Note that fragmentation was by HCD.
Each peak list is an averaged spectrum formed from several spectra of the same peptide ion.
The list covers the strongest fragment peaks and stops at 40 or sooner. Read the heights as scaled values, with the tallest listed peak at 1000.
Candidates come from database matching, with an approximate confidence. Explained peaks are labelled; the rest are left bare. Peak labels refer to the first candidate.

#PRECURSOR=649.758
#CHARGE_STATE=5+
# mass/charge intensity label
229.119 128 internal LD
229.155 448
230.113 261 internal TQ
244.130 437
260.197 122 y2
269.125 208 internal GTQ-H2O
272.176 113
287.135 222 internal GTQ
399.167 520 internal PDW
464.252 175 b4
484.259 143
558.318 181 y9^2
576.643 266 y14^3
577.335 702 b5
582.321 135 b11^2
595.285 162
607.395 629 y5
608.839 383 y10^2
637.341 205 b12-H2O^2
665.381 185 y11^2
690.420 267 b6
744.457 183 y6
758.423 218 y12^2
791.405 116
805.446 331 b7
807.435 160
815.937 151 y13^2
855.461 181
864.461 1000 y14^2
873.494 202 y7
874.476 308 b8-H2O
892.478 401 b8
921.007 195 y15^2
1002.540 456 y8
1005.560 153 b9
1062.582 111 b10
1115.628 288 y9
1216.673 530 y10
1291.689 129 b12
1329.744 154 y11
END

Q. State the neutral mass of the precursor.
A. That works out to 3243.754 Da: (m/z − 1.00728) × 5.

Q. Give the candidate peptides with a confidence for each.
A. {"KSTFLLDSLGTQILPDWLTIEEHPHLLK": "99%"}

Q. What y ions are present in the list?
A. y2, y5, y6, y7, y8, y9, y10, y11, y12, y13, y14 and y15.

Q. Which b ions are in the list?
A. b4, b5, b6, b7, b8, b9, b10, b11 and b12.